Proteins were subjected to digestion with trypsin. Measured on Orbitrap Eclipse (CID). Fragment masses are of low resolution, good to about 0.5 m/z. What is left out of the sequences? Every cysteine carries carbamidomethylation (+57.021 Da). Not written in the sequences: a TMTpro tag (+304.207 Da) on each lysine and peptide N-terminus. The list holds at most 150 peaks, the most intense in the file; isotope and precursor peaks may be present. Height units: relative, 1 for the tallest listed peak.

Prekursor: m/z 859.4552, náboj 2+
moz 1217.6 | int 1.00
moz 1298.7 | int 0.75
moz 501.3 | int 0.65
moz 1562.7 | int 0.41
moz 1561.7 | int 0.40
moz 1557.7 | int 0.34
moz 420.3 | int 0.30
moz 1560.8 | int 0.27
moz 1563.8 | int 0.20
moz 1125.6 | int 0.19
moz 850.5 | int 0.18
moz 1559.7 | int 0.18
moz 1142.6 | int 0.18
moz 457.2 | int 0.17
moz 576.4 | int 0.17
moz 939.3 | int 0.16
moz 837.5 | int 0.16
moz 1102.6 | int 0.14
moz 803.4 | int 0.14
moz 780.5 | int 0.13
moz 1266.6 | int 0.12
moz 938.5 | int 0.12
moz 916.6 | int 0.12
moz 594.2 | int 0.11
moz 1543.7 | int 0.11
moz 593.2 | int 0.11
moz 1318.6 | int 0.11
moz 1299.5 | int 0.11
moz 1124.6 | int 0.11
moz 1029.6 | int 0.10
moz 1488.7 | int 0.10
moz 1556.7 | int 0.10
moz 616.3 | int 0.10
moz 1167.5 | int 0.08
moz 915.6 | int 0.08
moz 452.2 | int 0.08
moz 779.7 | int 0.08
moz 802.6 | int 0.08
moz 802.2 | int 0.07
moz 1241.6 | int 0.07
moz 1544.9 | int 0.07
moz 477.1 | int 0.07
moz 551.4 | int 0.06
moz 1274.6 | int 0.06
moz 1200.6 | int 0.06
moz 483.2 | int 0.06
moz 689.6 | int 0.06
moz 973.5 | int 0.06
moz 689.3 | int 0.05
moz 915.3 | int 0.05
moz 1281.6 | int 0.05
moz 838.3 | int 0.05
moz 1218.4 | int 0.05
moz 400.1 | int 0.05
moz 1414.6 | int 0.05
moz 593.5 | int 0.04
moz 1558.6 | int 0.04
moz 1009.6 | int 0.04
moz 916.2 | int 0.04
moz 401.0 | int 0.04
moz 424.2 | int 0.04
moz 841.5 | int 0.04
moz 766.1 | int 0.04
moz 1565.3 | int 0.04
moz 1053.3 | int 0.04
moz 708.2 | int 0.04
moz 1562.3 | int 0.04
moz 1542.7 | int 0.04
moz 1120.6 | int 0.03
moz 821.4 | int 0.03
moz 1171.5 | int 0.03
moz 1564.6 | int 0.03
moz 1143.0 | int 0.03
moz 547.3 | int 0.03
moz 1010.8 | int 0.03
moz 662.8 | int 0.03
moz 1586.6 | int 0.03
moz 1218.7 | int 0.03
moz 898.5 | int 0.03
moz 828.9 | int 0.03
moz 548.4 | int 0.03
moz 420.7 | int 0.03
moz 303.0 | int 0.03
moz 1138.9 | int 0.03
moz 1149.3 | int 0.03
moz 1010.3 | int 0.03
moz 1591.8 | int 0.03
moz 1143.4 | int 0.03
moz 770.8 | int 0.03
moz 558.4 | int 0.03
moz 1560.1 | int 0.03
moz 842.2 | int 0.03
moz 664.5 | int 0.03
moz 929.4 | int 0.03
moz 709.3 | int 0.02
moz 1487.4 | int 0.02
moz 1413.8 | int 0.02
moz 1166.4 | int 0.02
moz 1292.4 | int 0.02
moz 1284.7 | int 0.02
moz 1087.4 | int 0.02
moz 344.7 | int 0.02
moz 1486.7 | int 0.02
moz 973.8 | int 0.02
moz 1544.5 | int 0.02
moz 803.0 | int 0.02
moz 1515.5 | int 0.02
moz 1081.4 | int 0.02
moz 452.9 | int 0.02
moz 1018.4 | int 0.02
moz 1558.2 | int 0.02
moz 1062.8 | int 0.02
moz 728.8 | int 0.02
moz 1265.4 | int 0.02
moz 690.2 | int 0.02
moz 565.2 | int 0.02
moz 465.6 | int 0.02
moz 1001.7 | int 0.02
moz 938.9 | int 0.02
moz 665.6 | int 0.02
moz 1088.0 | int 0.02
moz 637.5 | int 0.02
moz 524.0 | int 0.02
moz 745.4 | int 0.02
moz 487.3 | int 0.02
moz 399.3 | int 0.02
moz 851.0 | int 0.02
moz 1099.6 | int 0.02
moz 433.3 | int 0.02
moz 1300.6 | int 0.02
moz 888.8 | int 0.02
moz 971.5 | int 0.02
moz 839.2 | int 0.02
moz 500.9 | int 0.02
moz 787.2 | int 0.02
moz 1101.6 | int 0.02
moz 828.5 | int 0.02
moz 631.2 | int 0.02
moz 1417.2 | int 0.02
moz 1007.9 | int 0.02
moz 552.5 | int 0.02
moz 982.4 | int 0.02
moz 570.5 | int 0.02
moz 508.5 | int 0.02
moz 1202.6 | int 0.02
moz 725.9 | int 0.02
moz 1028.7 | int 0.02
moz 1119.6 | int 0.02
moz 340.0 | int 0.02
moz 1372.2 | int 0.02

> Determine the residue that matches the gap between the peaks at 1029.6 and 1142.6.
Between the peaks lies a gap of 113.0, matching leucine or isoleucine (L/I), for which the residue mass is 113.1.

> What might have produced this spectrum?
DGVLNLGEDTPAGR [0.99]

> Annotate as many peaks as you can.
420.3 (b1), 483.2 (y5-H2O), 501.3 (y5), 558.4 (b3-H2O), 576.4 (b3), 616.3 (y6), 803.4 (b5), 850.5 (precursor-H2O^2), 915.6 (y9), 916.6 (b6), 973.5 (b7), 1029.6 (y10), 1102.6 (b8), 1124.6 (y11-H2O), 1125.6 (y11-NH3), 1142.6 (y11), 1200.6 (b9-NH3), 1217.6 (b9), 1241.6 (y12), 1281.6 (y13-NH3), 1298.7 (y13), 1299.5 (y13 isotope), 1318.6 (b10), 1486.7 (b12), 1543.7 (b13)

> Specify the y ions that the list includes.
y5, y6, y9, y10, y11, y12 and y13.